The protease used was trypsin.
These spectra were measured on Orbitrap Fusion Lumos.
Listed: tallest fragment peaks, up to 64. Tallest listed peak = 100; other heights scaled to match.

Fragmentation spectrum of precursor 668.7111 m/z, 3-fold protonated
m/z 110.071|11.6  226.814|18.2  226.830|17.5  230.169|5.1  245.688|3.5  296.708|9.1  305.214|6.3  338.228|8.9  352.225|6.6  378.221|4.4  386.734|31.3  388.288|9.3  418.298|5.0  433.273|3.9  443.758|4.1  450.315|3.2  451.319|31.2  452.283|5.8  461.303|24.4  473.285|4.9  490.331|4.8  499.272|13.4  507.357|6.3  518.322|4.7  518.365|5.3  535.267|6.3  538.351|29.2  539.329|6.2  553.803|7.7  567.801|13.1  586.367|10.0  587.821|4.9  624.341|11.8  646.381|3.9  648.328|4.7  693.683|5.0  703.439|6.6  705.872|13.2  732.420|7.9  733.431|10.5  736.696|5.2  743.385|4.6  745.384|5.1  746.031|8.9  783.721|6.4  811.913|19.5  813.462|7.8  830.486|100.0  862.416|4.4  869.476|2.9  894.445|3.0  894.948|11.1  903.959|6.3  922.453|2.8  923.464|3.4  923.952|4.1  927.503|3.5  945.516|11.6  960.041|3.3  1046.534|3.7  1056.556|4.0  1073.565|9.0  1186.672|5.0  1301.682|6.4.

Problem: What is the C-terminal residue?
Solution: That is arginine (R).

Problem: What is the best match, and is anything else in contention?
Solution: (ac)-AK(tmtpro)GQSLQDPFLNALR, 99%

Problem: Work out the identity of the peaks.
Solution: 305.214 (intact tag), 473.285 (y4), 518.365 (a2), 586.367 (y5), 587.821 (b8 2+), 733.431 (y6), 813.462 (y7-NH3), 830.486 (y7), 927.503 (y8-H2O), 945.516 (y8), 1056.556 (y9-NH3), 1073.565 (y9), 1186.672 (y10)
Further peaks fit a co-eluting peptide: (tmtpro)-VQEATQAINNVAGTMR/3 at m/z 669.69, with 535.267 (y5), 732.420 (b4), 862.416 (y8), 1046.534 (y10)